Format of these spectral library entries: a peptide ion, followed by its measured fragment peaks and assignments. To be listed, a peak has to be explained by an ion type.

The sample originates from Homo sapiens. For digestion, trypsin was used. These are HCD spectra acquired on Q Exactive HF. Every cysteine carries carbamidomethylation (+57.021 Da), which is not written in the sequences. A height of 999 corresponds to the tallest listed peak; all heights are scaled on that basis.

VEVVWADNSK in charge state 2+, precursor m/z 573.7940
129.102	440	y1-H2O+
130.086	168	y1-NH3+
147.113	254	y1+
159.091	103	immonium W
201.123	692	a2+
229.118	999	b2+
328.187	316	b3+
348.187	123	y3+
463.217	119	y4+
534.252	292	y5+
720.331	588	y6+
819.399	323	y7+
918.466	260	y8+
Conf.: 0.99